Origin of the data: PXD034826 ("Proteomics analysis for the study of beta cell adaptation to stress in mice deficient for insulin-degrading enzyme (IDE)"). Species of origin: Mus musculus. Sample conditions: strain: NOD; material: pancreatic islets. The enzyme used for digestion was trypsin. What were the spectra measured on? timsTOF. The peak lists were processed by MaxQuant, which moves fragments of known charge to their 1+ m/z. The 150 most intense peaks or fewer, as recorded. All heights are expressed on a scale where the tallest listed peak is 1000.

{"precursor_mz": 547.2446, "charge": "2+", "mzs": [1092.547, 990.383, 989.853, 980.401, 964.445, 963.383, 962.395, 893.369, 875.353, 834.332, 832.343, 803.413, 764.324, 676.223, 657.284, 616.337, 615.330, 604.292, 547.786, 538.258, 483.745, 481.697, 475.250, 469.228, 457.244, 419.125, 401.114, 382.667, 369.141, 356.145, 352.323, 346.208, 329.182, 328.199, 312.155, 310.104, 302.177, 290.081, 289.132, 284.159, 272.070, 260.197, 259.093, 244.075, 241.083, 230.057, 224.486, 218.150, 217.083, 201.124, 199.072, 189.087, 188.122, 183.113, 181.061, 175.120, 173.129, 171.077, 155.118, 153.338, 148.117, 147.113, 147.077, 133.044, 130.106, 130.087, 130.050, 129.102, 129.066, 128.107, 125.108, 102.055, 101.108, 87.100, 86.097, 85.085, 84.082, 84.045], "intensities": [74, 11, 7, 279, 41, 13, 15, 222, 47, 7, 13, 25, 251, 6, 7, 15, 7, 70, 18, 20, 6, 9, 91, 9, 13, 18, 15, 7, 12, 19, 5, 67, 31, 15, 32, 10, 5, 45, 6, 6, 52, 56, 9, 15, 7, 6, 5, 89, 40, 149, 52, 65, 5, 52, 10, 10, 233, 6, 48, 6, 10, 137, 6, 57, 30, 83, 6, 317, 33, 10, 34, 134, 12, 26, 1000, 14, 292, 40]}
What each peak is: 147.113 = y1 +K, 218.150 = y2 +A, 346.208 = y3 +Q, 475.250 = y4 +E, 604.292 = y5 +E, 764.324 = y6 +C(cam), 382.667 = y6++, 893.369 = y7 +E, 980.401 = y8 +S, 201.124 = b2 +LS, 129.102 = y1-H2O, 130.087 = y1-NH3, 328.199 = y3-H2O, 329.182 = y3-NH3, 457.244 = y4-H2O, 875.353 = y7-H2O, 962.395 = y8-H2O, 481.697 = y8-H2O++, 183.113 = b2-H2O, 312.155 = b3-H2O, 173.129 = a2, 189.087 = SE-CO internal, 199.072 = SE-H2O internal, 217.083 = SE internal, 241.083 = EE-H2O internal, 259.093 = EE internal, 272.070 = EC(cam)-H2O internal, 290.081 = EC(cam) internal, 401.114 = EC(cam)E-H2O internal, 419.125 = EC(cam)E internal, 84.045 = imm E-H2O, 84.082 = imm K-NH3, 86.097 = imm L/I, 101.108 = imm K, 102.055 = imm E, 133.044 = imm C(cam), 85.085 = imm K-NH3 isotope, 87.100 = imm L/I isotope, 130.106 = y1-H2O isotope, 148.117 = y1 isotope
Likeliest peptide: LSEC(cam)EEQAK, confident
Chemical formula: C43H72N12O19S
Protein's organism: Mus musculus
Neutral mass: 1092.475 Da